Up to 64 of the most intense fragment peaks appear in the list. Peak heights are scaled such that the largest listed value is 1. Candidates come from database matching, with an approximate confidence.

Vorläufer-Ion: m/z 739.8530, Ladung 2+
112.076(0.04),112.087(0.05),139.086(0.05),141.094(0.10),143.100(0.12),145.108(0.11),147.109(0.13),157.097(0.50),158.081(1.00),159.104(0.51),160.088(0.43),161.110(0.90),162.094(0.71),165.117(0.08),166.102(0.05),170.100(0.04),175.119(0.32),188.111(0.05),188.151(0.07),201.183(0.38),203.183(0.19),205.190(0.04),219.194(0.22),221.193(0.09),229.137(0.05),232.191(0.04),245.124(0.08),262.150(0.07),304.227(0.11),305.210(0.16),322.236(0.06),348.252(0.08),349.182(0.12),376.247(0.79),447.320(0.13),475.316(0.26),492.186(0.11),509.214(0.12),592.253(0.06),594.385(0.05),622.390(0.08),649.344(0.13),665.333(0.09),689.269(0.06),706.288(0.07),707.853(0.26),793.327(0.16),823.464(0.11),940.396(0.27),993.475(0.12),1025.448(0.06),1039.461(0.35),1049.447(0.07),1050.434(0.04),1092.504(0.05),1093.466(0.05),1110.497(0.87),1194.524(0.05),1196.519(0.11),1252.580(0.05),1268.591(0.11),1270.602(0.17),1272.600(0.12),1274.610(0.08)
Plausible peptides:
1. (+304.21)-AVFSNM(+15.99)C(+57.02)SSR | 0.99
Mods: an iTRAQ 8-plex tag on the N-terminus, oxidation on M6 and carbamidomethylation on C7; Precursor error: -3.1 ppm; Cleavages seen: 8 of 9; Protein match: Peptidase M3A/M3B catalytic domain-containing protein (PHATRDRAFT_48190, B7G6A3); Location: 162-171; Protein's organism: Phaeodactylum tricornutum; Neutral mass: 1477.691 Da
Assigned peaks: 376.247 = b(1), 1039.461 = y(9)-64, 175.119 = y(1), 940.396 = y(8)-64, 475.316 = b(2), 707.853 = p-64^2+, 793.327 = y(7)-64, 305.210 = intact tag, 447.320 = a(2), 349.182 = y(3), 509.214 = y(4), 823.464 = b(5), 492.186 = y(4)-17, 245.124 = y(2)-17, 622.390 = b(3), 348.252 = a(1), 706.288 = y(6)-64, 262.150 = y(2), 592.253 = y(5)-64, 594.385 = a(3), 112.087 = immonium R-17

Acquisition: Sample from Phaeodactylum tricornutum. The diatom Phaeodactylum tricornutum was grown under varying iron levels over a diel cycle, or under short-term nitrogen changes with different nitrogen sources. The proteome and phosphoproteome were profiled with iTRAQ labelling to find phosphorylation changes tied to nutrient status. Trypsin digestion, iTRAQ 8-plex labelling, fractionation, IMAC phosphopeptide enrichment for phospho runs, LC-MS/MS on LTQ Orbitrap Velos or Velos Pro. Sample conditions: material: cells. Digestion was done with trypsin. Data were collected on LTQ Orbitrap Velos.